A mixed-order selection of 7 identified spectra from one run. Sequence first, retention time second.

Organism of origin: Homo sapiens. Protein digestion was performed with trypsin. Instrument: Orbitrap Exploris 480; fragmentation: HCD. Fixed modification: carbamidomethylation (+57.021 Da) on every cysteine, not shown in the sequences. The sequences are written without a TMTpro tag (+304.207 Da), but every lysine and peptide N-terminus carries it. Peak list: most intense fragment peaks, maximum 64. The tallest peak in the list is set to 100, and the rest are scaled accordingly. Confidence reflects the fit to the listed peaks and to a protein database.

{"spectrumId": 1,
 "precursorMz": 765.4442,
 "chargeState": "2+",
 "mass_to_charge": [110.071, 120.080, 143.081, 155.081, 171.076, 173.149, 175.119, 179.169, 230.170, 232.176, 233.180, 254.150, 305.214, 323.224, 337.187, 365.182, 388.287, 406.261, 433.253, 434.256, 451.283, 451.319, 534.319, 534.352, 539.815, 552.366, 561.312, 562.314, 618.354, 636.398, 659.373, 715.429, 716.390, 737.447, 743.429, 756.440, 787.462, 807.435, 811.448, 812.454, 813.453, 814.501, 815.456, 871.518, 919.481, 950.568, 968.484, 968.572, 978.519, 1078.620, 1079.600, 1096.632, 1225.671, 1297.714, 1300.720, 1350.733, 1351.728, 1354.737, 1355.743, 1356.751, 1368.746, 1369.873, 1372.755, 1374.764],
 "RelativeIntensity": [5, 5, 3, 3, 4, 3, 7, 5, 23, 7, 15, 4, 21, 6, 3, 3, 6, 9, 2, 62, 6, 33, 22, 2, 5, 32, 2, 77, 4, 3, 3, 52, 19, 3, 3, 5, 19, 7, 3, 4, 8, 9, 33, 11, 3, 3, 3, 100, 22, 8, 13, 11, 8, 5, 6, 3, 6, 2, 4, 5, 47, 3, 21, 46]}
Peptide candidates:
1. EQPGVYTK: high, 99%
Peak identities:
y1	451.319
y2	552.366
y3	715.429
y4	814.501
y5	871.518
y6	968.572
y7	1096.632
b1	434.256
b2	562.314
b3	659.373
b4	716.390
b5	815.456
b6	978.519
y2-18	534.352
y6-18	950.568
y7-18	1078.620
y7-17	1079.600
y7-18(2+)	539.815
a1	406.261
a2	534.319
a5	787.462
precursor-18(2+)	756.440
PG internal	155.081
PGV internal	254.150
whole tag	305.214
Elution time: 48.5 minutes

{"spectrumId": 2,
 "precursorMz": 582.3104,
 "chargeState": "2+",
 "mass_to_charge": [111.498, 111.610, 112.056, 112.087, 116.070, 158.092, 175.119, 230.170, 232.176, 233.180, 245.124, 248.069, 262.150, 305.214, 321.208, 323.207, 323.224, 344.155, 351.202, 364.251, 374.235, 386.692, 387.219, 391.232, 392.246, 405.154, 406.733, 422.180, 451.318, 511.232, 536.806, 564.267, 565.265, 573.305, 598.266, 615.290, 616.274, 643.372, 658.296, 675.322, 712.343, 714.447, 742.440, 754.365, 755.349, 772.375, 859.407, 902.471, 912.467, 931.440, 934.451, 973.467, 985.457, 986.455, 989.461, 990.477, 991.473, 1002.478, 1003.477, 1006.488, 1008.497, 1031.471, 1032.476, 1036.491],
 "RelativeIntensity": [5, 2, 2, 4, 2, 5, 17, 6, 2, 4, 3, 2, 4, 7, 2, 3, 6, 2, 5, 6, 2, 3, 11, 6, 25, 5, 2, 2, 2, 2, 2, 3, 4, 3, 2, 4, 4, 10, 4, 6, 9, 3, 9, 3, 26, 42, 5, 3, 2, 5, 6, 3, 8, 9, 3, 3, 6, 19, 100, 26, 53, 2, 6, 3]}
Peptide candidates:
1. SPPGVCSR: high, 99%
Peak identities:
y1	175.119
y2	262.150
y3	422.180
y6	675.322
y7	772.375
y7(2+)	386.692
b1	392.246
b4	643.372
b5	742.440
b6	902.471
y1-17	158.092
y2-17	245.124
y3-17	405.154
y6-17	658.296
y7-18	754.365
y7-17	755.349
a1	364.251
a5	714.447
precursor-18(2+)	573.305
PPGV internal	351.202
PPGVC internal	511.232
PPGVCS internal	598.266
immonium R-17	112.087
whole tag	305.214
Elution time: 30.1 minutes

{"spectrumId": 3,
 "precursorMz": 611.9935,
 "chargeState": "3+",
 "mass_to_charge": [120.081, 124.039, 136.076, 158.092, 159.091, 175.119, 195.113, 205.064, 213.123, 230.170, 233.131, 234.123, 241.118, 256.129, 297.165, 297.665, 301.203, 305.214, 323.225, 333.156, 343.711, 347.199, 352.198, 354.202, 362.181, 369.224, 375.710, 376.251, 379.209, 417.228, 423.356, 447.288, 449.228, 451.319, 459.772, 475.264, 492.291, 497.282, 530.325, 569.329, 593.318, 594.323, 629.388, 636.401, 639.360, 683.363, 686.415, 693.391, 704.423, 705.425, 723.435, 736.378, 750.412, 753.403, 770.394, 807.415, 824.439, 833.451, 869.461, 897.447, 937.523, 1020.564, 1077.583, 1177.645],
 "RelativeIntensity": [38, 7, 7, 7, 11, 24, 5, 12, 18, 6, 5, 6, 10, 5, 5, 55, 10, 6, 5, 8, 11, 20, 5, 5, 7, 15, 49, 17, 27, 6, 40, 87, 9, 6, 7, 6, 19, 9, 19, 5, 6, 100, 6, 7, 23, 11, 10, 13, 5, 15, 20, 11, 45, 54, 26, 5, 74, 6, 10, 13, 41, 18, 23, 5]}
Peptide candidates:
1. AAM(+15.99)VGM(+15.99)LANFLGFR: high, 99%
Peak identities:
y1	175.119
y3	379.209
y4	492.291
y5	639.360
y6	753.403
y7	824.439
y8	937.523
b1	376.251
b2	447.288
b3	594.323
b4	693.391
b5	750.412
b6	897.447
y1-17	158.092
y3-17	362.181
y4-17	475.264
y6-17	736.378
y7-17	807.415
y9-64	1020.564
y10-64	1077.583
b3-64	530.325
b4-64	629.388
b5-64	686.415
b6-64	833.451
GM(+15.99) internal	205.064
ANF internal	333.156
immonium F	120.081
whole tag	305.214
Elution time: 100.8 minutes

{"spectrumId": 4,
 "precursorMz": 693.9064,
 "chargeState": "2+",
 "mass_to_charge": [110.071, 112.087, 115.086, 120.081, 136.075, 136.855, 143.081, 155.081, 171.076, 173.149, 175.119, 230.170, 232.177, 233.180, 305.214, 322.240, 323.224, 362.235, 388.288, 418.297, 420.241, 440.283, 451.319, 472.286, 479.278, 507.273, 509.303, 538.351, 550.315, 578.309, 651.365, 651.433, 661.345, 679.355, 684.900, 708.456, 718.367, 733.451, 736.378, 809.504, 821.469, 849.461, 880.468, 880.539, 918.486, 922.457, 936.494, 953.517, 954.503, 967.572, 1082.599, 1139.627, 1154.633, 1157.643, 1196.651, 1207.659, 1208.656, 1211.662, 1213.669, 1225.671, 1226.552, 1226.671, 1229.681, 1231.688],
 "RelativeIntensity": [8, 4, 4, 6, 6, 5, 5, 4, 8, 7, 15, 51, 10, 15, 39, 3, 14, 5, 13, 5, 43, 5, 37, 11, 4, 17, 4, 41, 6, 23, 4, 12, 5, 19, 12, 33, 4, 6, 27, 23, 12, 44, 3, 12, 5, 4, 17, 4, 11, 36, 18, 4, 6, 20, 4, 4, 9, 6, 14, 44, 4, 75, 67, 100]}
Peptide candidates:
1. DSATGLSK: high, 99%
Peak identities:
y1	451.319
y2	538.351
y3	651.433
y4	708.456
y5	809.504
y6	880.539
y7	967.572
b1	420.241
b2	507.273
b3	578.309
b4	679.355
b5	736.378
b6	849.461
b7	936.494
b4-18	661.345
b5-18	718.367
b7-18	918.486
a2	479.278
a3	550.315
a4	651.365
a6	821.469
precursor-18(2+)	684.900
whole tag	305.214
Elution time: 45.6 minutes

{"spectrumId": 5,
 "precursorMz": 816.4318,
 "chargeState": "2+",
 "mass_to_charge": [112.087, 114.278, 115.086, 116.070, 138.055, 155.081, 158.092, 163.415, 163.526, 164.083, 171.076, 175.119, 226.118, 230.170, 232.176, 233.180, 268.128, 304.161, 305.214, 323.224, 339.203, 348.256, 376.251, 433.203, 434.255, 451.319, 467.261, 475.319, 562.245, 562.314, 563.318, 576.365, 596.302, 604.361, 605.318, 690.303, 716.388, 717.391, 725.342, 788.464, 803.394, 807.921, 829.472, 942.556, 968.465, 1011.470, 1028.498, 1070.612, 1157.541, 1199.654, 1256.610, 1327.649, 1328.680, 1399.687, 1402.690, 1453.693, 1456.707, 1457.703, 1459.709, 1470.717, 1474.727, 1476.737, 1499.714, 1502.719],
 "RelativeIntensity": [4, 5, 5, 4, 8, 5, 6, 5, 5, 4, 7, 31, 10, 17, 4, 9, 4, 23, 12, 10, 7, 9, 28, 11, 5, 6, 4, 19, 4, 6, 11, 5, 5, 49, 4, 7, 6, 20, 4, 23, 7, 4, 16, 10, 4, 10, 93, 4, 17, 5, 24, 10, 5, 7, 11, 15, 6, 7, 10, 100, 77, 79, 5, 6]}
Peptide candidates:
1. AVEPQLQEEER: high, 99%
Peak identities:
y1	175.119
y2	304.161
y3	433.203
y4	562.245
y5	690.303
y6	803.394
y8	1028.498
y9	1157.541
y10	1256.610
b1	376.251
b2	475.319
b3	604.361
b5	829.472
b6	942.556
b7	1070.612
b8	1199.654
y1-17	158.092
y8-17	1011.470
a1	348.256
a3	576.365
precursor-17(2+)	807.921
PQ internal	226.118
PQL internal	339.203
PQLQ internal	467.261
PQLQE internal	596.302
PQLQEE internal	725.342
immonium R-17	112.087
whole tag	305.214
Elution time: 48.6 minutes

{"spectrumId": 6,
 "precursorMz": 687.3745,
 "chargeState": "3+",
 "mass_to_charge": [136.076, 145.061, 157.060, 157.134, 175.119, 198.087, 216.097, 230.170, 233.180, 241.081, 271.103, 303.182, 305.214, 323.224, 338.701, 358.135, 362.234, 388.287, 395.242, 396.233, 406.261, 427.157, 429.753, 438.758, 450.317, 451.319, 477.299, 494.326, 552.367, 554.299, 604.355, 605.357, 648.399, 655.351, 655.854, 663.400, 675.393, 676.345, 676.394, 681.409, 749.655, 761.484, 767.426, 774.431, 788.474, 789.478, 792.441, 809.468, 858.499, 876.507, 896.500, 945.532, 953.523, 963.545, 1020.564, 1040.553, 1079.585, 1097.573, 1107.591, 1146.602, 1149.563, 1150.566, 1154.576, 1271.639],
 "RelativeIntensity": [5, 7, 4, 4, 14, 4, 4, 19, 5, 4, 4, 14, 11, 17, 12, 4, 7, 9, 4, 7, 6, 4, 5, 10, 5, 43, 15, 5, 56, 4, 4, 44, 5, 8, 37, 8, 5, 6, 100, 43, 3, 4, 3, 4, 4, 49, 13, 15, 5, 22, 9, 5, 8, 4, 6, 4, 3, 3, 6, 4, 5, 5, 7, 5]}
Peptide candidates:
1. TAQALSSGSGSQETK: high, 99%
Peak identities:
y1	451.319
y2	552.367
y3	681.409
y4	809.468
y5	896.500
y6	953.523
y7	1040.553
y8	1097.573
y10	1271.639
b1	406.261
b2	477.299
b3	605.357
b4	676.394
b5	789.478
b6	876.507
b7	963.545
b8	1020.564
b9	1107.591
y3-18	663.400
y4-17	792.441
y4-18(2+)	396.233
b6-18	858.499
b7-18	945.532
b10-18	1146.602
a4	648.399
a5	761.484
SG internal	145.061
SQ-18 internal	198.087
SQ internal	216.097
whole tag	305.214
Elution time: 44.3 minutes

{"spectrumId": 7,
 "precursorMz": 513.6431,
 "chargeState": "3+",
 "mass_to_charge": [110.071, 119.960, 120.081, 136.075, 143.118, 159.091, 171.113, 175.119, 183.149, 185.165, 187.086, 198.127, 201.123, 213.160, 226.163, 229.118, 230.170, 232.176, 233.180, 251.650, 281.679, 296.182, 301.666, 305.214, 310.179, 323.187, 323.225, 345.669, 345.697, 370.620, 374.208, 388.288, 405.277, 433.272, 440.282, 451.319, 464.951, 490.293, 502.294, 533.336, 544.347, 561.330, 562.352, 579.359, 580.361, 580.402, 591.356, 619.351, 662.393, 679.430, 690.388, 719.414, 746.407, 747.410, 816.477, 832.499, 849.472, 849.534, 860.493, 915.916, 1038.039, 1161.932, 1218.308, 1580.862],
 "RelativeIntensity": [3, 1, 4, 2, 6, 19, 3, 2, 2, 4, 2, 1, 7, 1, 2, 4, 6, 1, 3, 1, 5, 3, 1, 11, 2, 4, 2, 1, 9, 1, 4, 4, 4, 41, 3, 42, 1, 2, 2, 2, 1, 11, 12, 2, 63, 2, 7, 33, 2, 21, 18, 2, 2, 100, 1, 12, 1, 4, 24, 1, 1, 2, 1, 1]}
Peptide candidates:
1. QWAGLVEK: high, 99%
Peak identities:
y1	451.319
y1(2+)	226.163
y2	580.361
y3	679.430
y5	849.534
b1	433.272
b2	619.351
b3	690.388
b4	747.410
b5	860.493
y2-18	562.352
y2-18(2+)	281.679
a1	405.277
a2	591.356
a3	662.393
a4	719.414
a5	832.499
GL-28 internal	143.118
GL internal	171.113
LV-28 internal	185.165
VE-28 internal	201.123
LV internal	213.160
VE internal	229.118
immonium W	159.091
whole tag	305.214
Elution time: 79.1 minutes